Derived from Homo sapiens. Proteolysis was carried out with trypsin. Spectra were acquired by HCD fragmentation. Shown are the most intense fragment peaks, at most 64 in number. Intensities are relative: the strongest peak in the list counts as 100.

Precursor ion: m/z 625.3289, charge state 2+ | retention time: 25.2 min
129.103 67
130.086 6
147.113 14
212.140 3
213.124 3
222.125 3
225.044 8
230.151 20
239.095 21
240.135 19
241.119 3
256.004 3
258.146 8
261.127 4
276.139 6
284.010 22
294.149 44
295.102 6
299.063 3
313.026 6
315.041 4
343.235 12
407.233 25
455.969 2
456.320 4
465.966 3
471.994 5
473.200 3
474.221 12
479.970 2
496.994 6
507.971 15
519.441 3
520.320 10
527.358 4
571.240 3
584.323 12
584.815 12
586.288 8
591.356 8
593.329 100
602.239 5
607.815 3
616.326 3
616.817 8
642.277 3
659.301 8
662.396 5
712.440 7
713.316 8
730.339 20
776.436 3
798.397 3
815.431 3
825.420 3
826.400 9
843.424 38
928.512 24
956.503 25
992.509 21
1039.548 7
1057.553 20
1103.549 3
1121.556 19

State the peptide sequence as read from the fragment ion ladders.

Precursor m/z 625.3289, charge 2+, neutral mass 1248.643 Da.

Beginning at water plus a proton (19.018), read the y ions from the C-terminus:
y1 147.113: +128.095 = K
y2 294.149: +147.036 = M(+15.99)
y3 407.233: +113.084 = L/I
y4 520.320: +113.087 = L/I
y5 591.356: +71.036 = A
y6 662.396: +71.040 = A
y7 776.436: +114.040 = N
y9 992.509: +216.073 = a gap, perhaps D + T, or E + S
y10 1121.556: +129.047 = E
From the last y ion to the whole peptide (MH+): 128.09 = K

b ions in order from the N-terminus, measured from a proton (1.007):
b2 258.146: +257.139 = a gap, perhaps E + K, or R + T
b4 474.221: +216.075 = a gap, perhaps D + T, or E + S
b6 659.301: +185.080 = a gap, perhaps A + N, or G + Q
b7 730.339: +71.038 = A
b8 843.424: +113.085 = L/I
b9 956.503: +113.079 = L/I
b10 1103.549: +147.046 = M(+15.99)
Delta (MH+ - H2O - last b): 128.09 = K

Reading, N- to C-terminus: KE<gap 216.075>NAALLM[+15.9949]K (unresolved stretches are given as masses). Mass does not tell L from I, so L stands for either.

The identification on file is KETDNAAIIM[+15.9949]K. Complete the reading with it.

The gap of 216.075 is TD, calculated 216.075.
The peptide's calculated mass is 1248.638 Da.

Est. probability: 0.99
Ion assignments: [(593.329, "precursor-CH4SO²⁺"), (129.103, "y1-H2O"), (294.149, "y2"), (843.424, "b8"), (407.233, "y3"), (956.503, "b9"), (928.512, "a9"), (992.509, "y9"), (230.151, "a2"), (730.339, "b7"), (1057.553, "y10-CH4SO"), (240.135, "b2-H2O"), (1121.556, "y10"), (147.113, "y1"), (474.221, "b4"), (343.235, "y3-CH4SO"), (520.320, "y4"), (826.400, "b8-NH3"), (616.817, "precursor-NH3²⁺"), (591.356, "y5"), (258.146, "b2"), (659.301, "b6"), (713.316, "b7-NH3"), (1039.548, "b10-CH4SO"), (712.440, "y7-CH4SO"), (130.086, "y1-NH3"), (276.139, "y2-H2O"), (662.396, "y6"), (527.358, "y5-CH4SO"), (261.127, "int. IM[+15.9949]"), (456.320, "y4-CH4SO"), (776.436, "y7"), (815.431, "a8"), (616.326, "precursor-H2O²⁺"), (1103.549, "b10"), (241.119, "b2-NH3"), (571.240, "b5-NH3"), (825.420, "b8-H2O"), (642.277, "b6-NH3")]